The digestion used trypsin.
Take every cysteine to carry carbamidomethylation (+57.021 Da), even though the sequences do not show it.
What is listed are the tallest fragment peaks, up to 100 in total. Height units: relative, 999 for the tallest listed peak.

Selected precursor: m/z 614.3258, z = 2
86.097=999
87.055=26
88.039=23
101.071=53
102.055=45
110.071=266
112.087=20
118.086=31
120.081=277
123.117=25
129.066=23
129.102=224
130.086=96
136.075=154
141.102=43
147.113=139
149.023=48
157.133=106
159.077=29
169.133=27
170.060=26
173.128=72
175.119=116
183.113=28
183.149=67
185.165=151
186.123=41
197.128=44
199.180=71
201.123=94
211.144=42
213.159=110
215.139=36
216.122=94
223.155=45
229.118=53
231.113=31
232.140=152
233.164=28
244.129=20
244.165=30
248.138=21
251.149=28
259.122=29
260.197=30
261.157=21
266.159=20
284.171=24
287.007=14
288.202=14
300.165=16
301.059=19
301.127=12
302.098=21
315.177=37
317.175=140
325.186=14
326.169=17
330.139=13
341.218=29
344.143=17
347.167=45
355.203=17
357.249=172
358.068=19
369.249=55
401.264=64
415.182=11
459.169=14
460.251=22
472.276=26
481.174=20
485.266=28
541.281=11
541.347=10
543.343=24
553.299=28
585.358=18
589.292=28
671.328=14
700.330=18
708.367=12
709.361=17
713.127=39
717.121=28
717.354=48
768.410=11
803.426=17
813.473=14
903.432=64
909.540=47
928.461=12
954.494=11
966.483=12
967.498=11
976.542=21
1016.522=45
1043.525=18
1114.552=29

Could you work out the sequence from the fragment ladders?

In neutral form, the 2+ precursor at m/z 614.3258 has a mass of 1226.637 Da.

y fragments, read from the C-terminus, starting with one water and one proton (19.018):
y1 147.113: +128.095 = K
y2 260.197: +113.084 = L/I
y3 357.249: +97.052 = P
y4 472.276: +115.027 = D
y5 585.358: +113.082 = L/I
y7 813.473: +228.115 = a gap that could be D + L/I, or E + V
y9 1043.525: +230.052 = a gap consistent with D + D
y10 1114.552: +71.027 = A
Subtract the last y ion from the whole peptide (MH+): 113.09 = L/I

From these steps alone: LA[230.052][228.115]LDPLK. Mass does not tell L from I, so L stands for either.

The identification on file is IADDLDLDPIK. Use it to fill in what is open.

DD accounts for the 230.052 gap (calc. 230.054).
LD accounts for the 228.115 gap (calc. 228.111).
Total: 1226.639 Da calculated, 1226.637 Da from the precursor.

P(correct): 99%
Ions assigned:
86.097: L/I immonium
88.039: D immonium
129.102: y1-H2O+
130.086: y1-NH3+
147.113: y1+
157.133: a2+
260.197: y2+
302.098: internal-ADD
326.169: internal-LDP
344.143: internal-DDL
357.249: y3+
415.182: b4+
459.169: internal-DDLD
472.276: y4+
585.358: y5+
813.473: y7+
1043.525: y9+
1114.552: y10+